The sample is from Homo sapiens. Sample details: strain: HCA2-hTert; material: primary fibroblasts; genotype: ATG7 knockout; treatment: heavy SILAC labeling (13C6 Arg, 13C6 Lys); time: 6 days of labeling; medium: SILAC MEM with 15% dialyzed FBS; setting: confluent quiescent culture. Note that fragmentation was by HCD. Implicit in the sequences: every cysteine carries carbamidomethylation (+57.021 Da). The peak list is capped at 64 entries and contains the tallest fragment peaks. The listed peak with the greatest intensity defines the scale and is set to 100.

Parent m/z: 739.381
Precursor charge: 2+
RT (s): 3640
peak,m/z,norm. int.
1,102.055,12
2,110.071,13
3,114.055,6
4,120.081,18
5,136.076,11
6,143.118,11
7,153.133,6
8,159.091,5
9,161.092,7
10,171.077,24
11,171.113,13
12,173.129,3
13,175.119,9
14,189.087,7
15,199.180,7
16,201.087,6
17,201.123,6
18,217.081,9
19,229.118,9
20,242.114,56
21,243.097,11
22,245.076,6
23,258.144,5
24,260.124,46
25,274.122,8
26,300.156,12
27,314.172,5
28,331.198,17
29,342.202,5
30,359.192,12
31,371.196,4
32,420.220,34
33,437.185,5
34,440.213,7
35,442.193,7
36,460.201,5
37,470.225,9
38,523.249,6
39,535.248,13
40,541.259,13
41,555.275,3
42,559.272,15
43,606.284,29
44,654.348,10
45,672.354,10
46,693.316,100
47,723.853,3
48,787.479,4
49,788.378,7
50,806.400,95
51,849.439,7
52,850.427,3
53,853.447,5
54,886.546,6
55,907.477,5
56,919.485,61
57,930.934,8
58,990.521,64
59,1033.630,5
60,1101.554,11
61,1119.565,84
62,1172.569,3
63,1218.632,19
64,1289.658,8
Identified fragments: 175.119 y1 +R; 420.220 y4 +SAS; 535.248 y5 +D; 606.284 y6 +A; 693.316 y7 +S; 806.400 y8 +L; 919.485 y9 +L; 990.521 y10 +A; 1119.565 y11 +E; 1218.632 y12 +V; 1289.658 y13 +A; 189.087 b2 +TS; 260.124 b3 +A; 359.192 b4 +V; 559.272 b6 +EA; 672.354 b7 +L; 1101.554 y11-18; 171.077 b2-18; 242.114 b3-18; 470.225 b5-18; 541.259 b6-18; 654.348 b7-18; 161.092 a2; 331.198 a4; 143.118 internal AV-28; 171.113 internal AV; 173.129 internal LS-28; 201.087 internal EA; 201.123 internal LS; 229.118 internal VE; 258.144 internal SAV; 300.156 internal AVE; 314.172 internal EAL; 102.055 imm. E
Possible sequences:
#1 TSAVEALLSADSASR (firm, 99%)
Modifications: none; Explained intensity: 81%; Bond coverage: 11 of 14; Source protein: Ubiquitin carboxyl-terminal hydrolase 5 (USP5, P45974); Position in protein: 148-162; Measured neutral mass: 1476.747 Da; Stretches of unproven order: T1-S2, S12-S14